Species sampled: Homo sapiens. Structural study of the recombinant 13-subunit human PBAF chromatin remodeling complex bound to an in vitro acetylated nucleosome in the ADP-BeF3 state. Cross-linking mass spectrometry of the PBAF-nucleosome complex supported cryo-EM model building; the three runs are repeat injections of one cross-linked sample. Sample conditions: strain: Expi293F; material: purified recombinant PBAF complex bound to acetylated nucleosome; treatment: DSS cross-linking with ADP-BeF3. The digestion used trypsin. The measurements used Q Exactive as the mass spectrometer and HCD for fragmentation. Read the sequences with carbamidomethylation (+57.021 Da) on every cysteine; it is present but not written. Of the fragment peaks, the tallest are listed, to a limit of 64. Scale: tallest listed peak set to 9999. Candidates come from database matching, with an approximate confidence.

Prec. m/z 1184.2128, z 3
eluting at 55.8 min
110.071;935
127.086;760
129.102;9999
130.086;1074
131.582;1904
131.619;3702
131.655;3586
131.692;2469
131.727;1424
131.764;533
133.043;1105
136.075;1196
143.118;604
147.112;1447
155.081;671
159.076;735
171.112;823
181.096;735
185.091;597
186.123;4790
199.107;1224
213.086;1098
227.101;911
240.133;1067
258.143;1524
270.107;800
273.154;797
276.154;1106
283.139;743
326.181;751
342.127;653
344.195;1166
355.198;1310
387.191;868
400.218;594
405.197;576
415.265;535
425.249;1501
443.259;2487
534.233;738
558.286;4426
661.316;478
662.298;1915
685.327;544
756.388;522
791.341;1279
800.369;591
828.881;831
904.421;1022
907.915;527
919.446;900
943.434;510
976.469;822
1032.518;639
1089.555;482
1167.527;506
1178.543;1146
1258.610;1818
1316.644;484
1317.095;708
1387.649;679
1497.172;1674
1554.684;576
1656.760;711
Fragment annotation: 147.11 is y1 +K, 276.15 is y2 +E, 405.20 is y3 +E, 534.23 is y4 +E, 662.30 is y6 +GA, 791.34 is y7 +E, 904.42 is y8 +L, 1032.52 is y9 +K, 1258.61 is y11 +PE, 1387.65 is y12 +E, 800.37 is y14^2 +PD, 1656.76 is y15 +G, 828.88 is y15^2, 907.92 is y17^2 +GT, 943.43 is y18^2 +A, 1497.17 is y28^2, 1554.68 is y29^2 +D, 159.08 is b2 +AS, 344.20 is b4 +GK, 443.26 is b5 +V, 558.29 is b6 +D, 756.39 is b8 +PT, 919.45 is b9 +Y, 976.47 is b10 +G, 1089.56 is b11 +L, 129.10 is y1-H2O, 130.09 is y1-NH3, 258.14 is y2-H2O, 685.33 is y12-H2O^2, 326.18 is b4-H2O, 425.25 is b5-H2O, 415.27 is a5, 1178.54 is p-NH3^3, 127.09 is int(GP-CO), 143.12 is int(GL-CO), 155.08 is int(GP), 171.11 is int(GL), 181.10 is int(PT-H2O), 185.09 is int(DP-CO), 186.12 is int(GK), 199.11 is int(PT), 213.09 is int(DP), 227.10 is int(EP), 270.11 is int(GPD), 273.15 is int(SGK), 342.13 is int(PDE), 355.20 is int(PEK), 400.22 is int(GKVD), 661.32 is int(PTYGLE), 133.04 is imm. C(cam), 136.08 is imm. Y
Top hit: ASGKVDPTYGLESSCIAGTGPDEPEKLEGAEEEK, probability 99%
Modified residues: only the fixed ones | Cleavages seen: 22 of 33 | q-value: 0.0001 | Measured neutral mass: 3549.617 Da